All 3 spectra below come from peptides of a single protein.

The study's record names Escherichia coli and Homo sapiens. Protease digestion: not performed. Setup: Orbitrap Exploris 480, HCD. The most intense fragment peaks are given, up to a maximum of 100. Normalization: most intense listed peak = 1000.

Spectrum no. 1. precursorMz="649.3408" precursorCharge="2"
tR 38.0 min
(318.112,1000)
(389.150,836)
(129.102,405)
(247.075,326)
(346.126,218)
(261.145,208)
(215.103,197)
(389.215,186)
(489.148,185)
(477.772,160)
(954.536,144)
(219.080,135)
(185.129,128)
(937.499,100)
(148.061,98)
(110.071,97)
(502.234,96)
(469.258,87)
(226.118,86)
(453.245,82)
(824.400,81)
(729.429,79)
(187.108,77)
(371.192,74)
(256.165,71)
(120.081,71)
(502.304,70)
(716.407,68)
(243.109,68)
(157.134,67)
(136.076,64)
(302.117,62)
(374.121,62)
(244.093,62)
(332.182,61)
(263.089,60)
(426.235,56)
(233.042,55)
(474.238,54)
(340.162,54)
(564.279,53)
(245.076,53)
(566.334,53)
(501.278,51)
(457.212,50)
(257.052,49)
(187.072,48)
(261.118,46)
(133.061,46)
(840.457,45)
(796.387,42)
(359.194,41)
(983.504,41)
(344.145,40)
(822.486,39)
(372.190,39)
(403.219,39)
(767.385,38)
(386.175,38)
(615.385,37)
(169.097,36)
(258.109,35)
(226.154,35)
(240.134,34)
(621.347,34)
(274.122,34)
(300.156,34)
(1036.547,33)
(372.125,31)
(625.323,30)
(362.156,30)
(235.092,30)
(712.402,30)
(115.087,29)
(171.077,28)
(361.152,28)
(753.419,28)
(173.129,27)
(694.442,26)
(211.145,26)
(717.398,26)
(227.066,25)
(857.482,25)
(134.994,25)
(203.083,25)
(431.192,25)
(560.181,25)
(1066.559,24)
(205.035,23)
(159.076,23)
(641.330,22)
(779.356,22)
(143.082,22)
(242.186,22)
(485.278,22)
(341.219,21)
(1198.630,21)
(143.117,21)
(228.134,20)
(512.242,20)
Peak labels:
133.061 → y1
261.118 → y2
389.215 → y3
502.304 → y4
615.385 → y5
729.429 → y6
857.482 → y7
954.536 → y8
477.772 → y8²⁺
215.103 → b2
344.145 → b3
796.387 → b7
243.109 → y2-H2O
244.093 → y2-NH3
372.190 → y3-NH3
485.278 → y4-NH3
712.402 → y6-NH3
840.457 → y7-NH3
937.499 → y8-NH3
469.258 → y8-NH3²⁺
1066.559 → y9-NH3
779.356 → b7-NH3
187.108 → a2
Top hit: VDEPQNLIKQN (prob. 0.99)

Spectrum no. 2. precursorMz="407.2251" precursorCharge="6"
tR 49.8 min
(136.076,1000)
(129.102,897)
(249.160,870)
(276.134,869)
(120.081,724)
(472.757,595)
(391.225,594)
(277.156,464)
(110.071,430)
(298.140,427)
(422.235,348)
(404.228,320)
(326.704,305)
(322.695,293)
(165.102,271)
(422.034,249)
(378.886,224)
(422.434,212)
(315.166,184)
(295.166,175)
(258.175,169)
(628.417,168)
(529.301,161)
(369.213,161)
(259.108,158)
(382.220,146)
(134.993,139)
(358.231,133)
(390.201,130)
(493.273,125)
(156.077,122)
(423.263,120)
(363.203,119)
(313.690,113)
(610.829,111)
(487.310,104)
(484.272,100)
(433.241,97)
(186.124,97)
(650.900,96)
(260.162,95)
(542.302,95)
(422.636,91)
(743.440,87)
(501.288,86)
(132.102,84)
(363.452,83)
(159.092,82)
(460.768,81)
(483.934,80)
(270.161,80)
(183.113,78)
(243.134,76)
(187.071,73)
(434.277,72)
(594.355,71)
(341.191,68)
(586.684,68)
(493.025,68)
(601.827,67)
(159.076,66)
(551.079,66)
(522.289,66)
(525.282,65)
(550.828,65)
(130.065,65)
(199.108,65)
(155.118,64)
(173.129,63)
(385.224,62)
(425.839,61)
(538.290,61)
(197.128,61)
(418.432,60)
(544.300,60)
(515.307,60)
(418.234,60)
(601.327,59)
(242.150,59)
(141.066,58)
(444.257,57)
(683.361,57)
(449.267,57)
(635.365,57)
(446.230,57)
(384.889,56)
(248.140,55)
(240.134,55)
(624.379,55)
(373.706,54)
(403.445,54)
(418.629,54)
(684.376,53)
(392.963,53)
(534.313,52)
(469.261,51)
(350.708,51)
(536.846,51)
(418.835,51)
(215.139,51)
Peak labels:
156.077 → y1
270.161 → y4²⁺
326.704 → y5²⁺
391.225 → y6²⁺
472.757 → y7²⁺
529.301 → y8²⁺
610.829 → y9²⁺
469.261 → y11³⁺
315.166 → b3
522.289 → y4-NH3
382.220 → y6-H2O²⁺
601.827 → y9-H2O²⁺
183.113 → b2-NH3
298.140 → b3-NH3
601.327 → b10-NH3²⁺
110.071 → H immonium
120.081 → F immonium
136.076 → Y immonium
159.092 → W immonium
Top hit: KADEKKFWGKYLYEIARRH (prob. 0.99)

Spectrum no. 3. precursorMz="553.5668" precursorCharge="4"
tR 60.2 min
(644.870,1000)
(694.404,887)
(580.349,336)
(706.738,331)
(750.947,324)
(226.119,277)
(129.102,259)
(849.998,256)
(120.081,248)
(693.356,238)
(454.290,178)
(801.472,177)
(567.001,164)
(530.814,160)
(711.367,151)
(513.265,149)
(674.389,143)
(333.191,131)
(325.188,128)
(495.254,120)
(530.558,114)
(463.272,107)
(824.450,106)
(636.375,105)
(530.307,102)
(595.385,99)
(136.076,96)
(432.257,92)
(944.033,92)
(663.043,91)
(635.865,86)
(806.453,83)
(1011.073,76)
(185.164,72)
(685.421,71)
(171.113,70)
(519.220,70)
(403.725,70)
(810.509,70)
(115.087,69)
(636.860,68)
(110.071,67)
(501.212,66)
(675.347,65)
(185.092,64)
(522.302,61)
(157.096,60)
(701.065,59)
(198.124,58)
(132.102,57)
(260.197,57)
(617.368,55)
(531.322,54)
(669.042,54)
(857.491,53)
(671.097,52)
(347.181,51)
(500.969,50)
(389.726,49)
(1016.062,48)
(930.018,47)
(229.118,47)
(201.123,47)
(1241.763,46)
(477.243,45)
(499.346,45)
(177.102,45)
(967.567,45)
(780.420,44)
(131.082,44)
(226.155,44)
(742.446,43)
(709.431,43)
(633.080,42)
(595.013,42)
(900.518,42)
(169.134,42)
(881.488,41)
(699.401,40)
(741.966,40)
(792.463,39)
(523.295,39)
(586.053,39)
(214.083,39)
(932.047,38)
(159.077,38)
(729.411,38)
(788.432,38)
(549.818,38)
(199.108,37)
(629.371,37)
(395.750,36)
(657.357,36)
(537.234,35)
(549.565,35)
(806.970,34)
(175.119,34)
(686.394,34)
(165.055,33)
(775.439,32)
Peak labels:
175.119 → y1
333.191 → y3
432.257 → y4
617.368 → y6
530.814 → y10²⁺
580.349 → y11²⁺
644.870 → y12²⁺
694.404 → y13²⁺
463.272 → y13³⁺
750.947 → y14²⁺
500.969 → y14³⁺
801.472 → y15²⁺
849.998 → y16²⁺
567.001 → y16³⁺
900.518 → y17²⁺
944.033 → y18²⁺
226.119 → b2
325.188 → b3
513.265 → b5
711.367 → b7
824.450 → b8
522.302 → y10-NH3²⁺
635.865 → y12-H2O²⁺
792.463 → y15-H2O²⁺
495.254 → b5-H2O
693.356 → b7-H2O
881.488 → b17-H2O²⁺
198.124 → a2
129.102 → internal VG-CO
131.082 → internal GT-CO
157.096 → internal VG
159.077 → internal GT
171.113 → internal LG
199.108 → internal TP
201.123 → internal SL
229.118 → internal VE
Top hit: PQVSTPTLVEVSRSLGKVGTR (prob. 0.99)

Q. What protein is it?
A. Albumin (ALB, P02769, Bos taurus).

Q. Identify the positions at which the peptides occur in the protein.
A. KADEKKFWGKYLYEIARRH (151-169), VDEPQNLIKQN (404-414), PQVSTPTLVEVSRSLGKVGTR (439-459).

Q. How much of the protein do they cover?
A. Of the 607 residues in the protein, the peptides cover 51, or 8%.